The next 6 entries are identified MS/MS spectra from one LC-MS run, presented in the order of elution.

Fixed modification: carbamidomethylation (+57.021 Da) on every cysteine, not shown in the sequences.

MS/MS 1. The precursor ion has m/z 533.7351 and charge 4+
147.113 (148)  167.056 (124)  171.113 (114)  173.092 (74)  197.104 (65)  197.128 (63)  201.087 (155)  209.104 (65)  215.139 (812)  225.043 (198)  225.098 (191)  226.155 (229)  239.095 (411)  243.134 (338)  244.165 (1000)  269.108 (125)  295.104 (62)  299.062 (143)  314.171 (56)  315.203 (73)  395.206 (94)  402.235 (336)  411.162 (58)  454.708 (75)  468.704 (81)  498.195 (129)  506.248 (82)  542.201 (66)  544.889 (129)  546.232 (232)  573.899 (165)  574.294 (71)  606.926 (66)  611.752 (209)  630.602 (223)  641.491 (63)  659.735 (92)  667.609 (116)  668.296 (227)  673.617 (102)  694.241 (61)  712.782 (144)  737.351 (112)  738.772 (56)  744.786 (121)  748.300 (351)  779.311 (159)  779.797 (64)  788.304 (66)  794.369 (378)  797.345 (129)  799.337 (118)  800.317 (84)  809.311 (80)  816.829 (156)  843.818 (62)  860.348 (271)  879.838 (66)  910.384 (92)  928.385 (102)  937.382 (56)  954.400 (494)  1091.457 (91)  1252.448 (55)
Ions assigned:
147.113 y1
244.165 y2
315.203 y3
402.235 y4
737.351 y7
794.369 y8
954.400 y9
1091.457 y10
546.232 y10 2+
611.752 y11 2+
712.782 y13 2+
748.300 y14 2+
816.829 y15 2+
544.889 y15 3+
860.348 y16 2+
573.899 y16 3+
606.926 y17 3+
630.602 y18 3+
673.617 y19 3+
243.134 b2
314.171 b3
226.155 y2-H2O
799.337 b15-H2O 2+
215.139 a2
171.113 int. AV
173.092 int. EA-CO
197.104 int. SH-CO
201.087 int. EA
209.104 int. HA
225.098 int. SH
269.108 int. MH
395.206 int. AVSH
411.162 int. HASD
Best candidate: LEAVSHASDMHCGYGDSAPK - 99%
Modifications: only the fixed ones | Chemical formula: C88H134N26O32S2 | Precursor error: +0.7 ppm | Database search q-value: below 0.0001 | Order taken from the database: S8-D9, Y14-D16

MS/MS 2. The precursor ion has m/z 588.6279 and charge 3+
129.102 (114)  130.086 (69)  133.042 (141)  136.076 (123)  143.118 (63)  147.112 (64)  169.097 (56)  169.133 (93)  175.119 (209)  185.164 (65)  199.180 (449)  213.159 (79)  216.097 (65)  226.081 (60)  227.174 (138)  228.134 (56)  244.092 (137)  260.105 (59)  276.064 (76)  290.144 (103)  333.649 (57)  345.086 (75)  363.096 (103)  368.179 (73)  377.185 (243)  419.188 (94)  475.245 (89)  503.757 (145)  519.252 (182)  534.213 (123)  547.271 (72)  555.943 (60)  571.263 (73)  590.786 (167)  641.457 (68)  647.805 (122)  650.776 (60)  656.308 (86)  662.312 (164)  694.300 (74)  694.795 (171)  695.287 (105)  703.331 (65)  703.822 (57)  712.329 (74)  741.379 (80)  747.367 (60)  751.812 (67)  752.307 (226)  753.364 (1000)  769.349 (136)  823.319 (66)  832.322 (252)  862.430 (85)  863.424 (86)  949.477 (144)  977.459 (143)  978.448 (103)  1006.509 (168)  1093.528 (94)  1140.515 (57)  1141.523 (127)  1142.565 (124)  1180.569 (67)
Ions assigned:
175.119 y1
519.252 y5
656.308 y6
753.364 y7
377.185 y7 2+
949.477 y9
475.245 y9 2+
1006.509 y10
503.757 y10 2+
1093.528 y11
547.271 y11 2+
1180.569 y12
590.786 y12 2+
647.805 y13 2+
712.329 y14 2+
769.349 y15 2+
227.174 b2
368.179 y7-H2O 2+
703.331 y14-H2O 2+
703.822 y14-NH3 2+
199.180 a2
216.097 int. NE-CO
226.081 int. NE-H2O
228.134 int. LN
244.092 int. NE
Best candidate: LLNENSSGPVPHGESAR - 99%
Modifications: none | Chemical formula: C73H118N24O27 | Precursor error: +1.2 ppm | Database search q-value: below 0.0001 | Order taken from the database: P9-V10, G13-A16

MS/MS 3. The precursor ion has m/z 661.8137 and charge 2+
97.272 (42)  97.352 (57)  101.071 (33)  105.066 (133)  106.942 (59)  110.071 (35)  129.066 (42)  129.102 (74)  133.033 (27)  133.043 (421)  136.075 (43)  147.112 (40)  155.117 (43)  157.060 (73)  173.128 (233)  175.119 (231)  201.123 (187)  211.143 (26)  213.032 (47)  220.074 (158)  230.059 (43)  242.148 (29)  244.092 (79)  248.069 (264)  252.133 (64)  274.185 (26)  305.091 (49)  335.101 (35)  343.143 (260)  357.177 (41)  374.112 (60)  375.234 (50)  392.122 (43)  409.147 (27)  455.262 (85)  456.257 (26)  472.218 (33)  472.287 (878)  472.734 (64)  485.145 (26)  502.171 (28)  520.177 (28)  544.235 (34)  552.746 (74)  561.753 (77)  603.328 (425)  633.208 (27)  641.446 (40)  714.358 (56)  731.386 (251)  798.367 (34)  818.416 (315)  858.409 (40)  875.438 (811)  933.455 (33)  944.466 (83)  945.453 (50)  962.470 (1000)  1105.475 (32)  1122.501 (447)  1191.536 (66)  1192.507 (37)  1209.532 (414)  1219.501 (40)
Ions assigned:
175.119 y1
274.185 y2
375.234 y3
472.287 y4
603.328 y5
731.386 y6
818.416 y7
875.438 y8
962.470 y9
1122.501 y10
561.753 y10 2+
1209.532 y11
201.123 b2
455.262 y4-NH3
714.358 y6-NH3
858.409 y8-NH3
944.466 y9-H2O
945.453 y9-NH3
472.734 y9-H2O 2+
1105.475 y10-NH3
552.746 y10-H2O 2+
1192.507 y11-NH3
343.143 b3-H2O
173.128 a2
220.074 int. SC-CO
230.059 int. SC-H2O
248.069 int. SC
305.091 int. CSG
335.101 int. SCS
392.122 int. SCSG
101.071 Imm-Q
133.043 Imm-C(cam)
Best candidate: ISCSGSQMPTVR - 99%
Modifications: only the fixed ones | Chemical formula: C52H91N17O19S2 | Precursor error: +0.7 ppm | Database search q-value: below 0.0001 | Order taken from the database: none

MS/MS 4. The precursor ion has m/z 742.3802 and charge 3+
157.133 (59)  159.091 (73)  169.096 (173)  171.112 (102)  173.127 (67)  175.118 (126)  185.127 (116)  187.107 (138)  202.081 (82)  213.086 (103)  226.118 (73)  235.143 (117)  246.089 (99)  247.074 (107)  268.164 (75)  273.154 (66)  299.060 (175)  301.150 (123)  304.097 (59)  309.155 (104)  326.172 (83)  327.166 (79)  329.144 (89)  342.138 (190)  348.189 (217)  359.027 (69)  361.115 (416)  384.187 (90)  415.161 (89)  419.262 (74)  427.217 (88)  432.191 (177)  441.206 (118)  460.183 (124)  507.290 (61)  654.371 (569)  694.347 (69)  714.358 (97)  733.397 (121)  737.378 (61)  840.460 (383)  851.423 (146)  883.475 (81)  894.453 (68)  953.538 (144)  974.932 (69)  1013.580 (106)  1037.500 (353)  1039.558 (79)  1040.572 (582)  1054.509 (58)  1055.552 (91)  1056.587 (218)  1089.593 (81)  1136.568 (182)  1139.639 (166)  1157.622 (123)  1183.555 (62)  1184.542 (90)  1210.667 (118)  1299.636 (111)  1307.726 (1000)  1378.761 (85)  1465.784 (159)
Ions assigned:
840.460 y8
953.538 y9
1040.572 y10
1139.639 y11
1210.667 y12
1307.726 y13
654.371 y13 2+
1378.761 y14
1465.784 y15
733.397 y15 2+
883.475 y19 2+
246.089 b3
361.115 b4
460.183 b5
432.191 a5
169.096 int. AP
171.112 int. AV
187.107 int. VS
202.081 int. SGG
247.074 int. MD
268.164 int. PAV
301.150 int. VSGG
304.097 int. GMD
327.166 int. SAPA
Best candidate: GGMDVSGGVSAPAVSLGEGHLSIK - 90%
Modifications: none | Chemical formula: C94H157N27O33S | Precursor error: +1.3 ppm | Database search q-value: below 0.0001 | Order taken from the database: G1-M3, S6-V9, G17-K24

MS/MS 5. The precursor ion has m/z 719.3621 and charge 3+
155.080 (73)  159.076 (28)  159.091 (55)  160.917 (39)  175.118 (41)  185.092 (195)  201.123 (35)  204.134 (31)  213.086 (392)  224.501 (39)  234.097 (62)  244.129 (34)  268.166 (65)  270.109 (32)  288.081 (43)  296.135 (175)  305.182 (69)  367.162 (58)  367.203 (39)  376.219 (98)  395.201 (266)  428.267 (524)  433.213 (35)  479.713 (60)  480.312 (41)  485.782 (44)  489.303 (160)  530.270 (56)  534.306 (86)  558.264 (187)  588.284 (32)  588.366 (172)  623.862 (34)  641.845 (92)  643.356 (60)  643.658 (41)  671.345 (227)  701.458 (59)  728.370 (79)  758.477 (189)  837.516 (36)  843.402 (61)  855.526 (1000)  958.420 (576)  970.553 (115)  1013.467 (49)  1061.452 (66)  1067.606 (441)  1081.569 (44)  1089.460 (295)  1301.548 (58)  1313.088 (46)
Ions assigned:
305.182 y3
376.219 y4
489.303 y5
588.366 y6
701.458 y7
758.477 y8
855.526 y9
428.267 y9 2+
970.553 y10
485.782 y10 2+
1067.606 y11
534.306 y11 2+
159.076 b2
296.135 b3
395.201 b4
558.264 b5
671.345 b6
728.370 b7
843.402 b8
958.420 b9
479.713 b9 2+
1089.460 b10
1301.548 b12
837.516 y9-H2O
530.270 a5
643.356 a6
155.080 int. PG
185.092 int. PD-CO
213.086 int. PD
268.166 int. PGL
270.109 int. DPG
288.081 int. GDD
367.162 int. PDPG
Best candidate: GTHVYLGDDMPDPGLVLAGTK - 99%
Modifications: none | Chemical formula: C95H150N24O31S | Precursor error: +1.2 ppm | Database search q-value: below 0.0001 | Order taken from the database: G1-T2, G19-K21

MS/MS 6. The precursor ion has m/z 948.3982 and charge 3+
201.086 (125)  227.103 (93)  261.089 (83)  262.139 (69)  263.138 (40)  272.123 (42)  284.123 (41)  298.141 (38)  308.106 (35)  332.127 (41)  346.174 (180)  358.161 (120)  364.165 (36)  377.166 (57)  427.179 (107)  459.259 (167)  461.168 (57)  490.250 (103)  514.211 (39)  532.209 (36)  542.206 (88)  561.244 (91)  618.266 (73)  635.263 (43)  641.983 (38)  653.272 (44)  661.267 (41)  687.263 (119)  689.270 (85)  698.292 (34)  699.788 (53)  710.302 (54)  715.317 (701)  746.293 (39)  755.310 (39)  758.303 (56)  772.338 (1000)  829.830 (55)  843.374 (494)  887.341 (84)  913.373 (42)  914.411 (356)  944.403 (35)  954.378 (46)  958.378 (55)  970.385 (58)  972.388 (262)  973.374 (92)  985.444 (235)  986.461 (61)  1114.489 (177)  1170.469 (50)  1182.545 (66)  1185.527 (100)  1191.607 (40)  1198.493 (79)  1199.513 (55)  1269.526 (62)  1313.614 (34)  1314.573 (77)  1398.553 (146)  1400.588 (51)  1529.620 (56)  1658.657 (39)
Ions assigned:
561.244 y4
618.266 y5
715.317 y6
358.161 y6 2+
772.338 y7
843.374 y8
914.411 y9
985.444 y10
1114.489 y11
1185.527 y12
1314.573 y13
542.206 b4
689.270 b5
746.293 b6
972.388 b8
1198.493 b10
1269.526 b11
1398.553 b12
1529.620 b13
1658.657 b14
272.123 y4-H2O 2+
698.292 y6-NH3
755.310 y7-NH3
364.165 b3-H2O
954.378 b8-H2O
514.211 a4
201.086 int. EA
227.103 int. PE
261.089 int. EM
284.123 int. GPE
298.141 int. PEA
308.106 int. FC
332.127 int. AEM
427.179 int. EPEA
461.168 int. EAEM
653.272 int. PEPEAE
687.263 int. PEAEME
Best candidate: FSFCFGPEPEAEMEAEAAAGPGPCER - 99%
Modifications: only the fixed ones | Chemical formula: C122H175N31O42S3 | Precursor error: +1.9 ppm | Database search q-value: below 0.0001 | Order taken from the database: F1-C4, P7-E8, P9-E10, P23-R26

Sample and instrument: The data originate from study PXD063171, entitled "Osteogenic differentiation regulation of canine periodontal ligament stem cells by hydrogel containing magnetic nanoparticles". Sample organism: Canis lupus lupus. Experimental condition: material: periodontal ligament stem cells. Digest: trypsin. Spectra from Q Exactive.